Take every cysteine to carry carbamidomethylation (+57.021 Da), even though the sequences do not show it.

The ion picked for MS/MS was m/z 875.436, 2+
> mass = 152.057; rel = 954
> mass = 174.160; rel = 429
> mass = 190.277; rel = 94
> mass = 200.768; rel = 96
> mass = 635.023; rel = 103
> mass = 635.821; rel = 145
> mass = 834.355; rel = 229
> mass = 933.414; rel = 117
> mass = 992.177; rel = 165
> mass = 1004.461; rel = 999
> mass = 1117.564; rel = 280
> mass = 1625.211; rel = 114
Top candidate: EYGIGLIAVSPDGDTSR
Assignment confidence: high
Lower-ranked matches: none close
Monoisotopic mass: 1748.8581 Da; Share of listed intensity explained: 48%; Protein's organism: Caenorhabditis elegans
Assignments:
- 635.821: y13-NH3^2
- 834.355: y8
- 933.414: y9
- 1004.461: y10
- 1117.564: y11

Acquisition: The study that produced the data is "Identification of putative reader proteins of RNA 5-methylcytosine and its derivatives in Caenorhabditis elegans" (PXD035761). Biological source: Caenorhabditis elegans. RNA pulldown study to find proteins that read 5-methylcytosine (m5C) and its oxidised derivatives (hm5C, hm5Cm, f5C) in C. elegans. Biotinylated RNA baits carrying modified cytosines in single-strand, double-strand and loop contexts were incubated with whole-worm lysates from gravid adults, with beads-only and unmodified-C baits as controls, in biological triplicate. The protease here was trypsin. Instrument = Q Exactive. Processing: isotope clusters collapsed and converted to charge 1; other peaks left as measured.